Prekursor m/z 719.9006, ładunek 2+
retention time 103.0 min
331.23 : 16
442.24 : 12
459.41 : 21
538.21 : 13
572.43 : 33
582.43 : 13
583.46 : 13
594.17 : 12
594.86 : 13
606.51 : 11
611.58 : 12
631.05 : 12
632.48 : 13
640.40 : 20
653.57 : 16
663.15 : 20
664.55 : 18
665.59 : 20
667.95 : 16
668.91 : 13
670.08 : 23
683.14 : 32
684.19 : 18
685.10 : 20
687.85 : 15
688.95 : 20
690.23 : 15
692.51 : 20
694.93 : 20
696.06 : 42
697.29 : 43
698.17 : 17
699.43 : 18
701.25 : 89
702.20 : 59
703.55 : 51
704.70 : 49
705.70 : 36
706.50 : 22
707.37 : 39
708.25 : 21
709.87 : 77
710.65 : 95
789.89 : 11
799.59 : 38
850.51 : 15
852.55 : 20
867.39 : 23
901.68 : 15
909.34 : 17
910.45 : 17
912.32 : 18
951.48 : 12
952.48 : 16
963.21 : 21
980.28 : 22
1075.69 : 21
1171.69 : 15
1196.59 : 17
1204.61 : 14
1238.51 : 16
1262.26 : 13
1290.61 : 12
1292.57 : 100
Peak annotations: 331.23 y3, 442.24 y4-NH3, 459.41 y4, 572.43 y5, 640.40 b5, 710.65 precursor-H2O++, 799.59 y7, 867.39 b7, 1075.69 y9, 1204.61 y10 or b10-NH3, 1292.57 b11
Suggested sequence: SFEYLNIIQLAK (0.99)
PTMs: none
Chemical formula: C68H107N15O19
Theoretical neutral mass: 1437.7868 Da
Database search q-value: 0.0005
Species: Saccharomyces cerevisiae
Precursor neutral mass: 1437.787 Da
Stretches of unproven order: S1-E3, Y4-L5, N6-I7, L10-A11

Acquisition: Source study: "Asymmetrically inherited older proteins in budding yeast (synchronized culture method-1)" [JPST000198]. Species sampled: Saccharomyces cerevisiae. Sample conditions: material: mother cells; treatment: alpha-factor synchronization; time: one cell cycle after G1 release; fraction: fraction 10. Digestion enzyme: trypsin. The experiment used LTQ Orbitrap as its mass spectrometer. The fragment scans are low resolution (about ±0.5 m/z).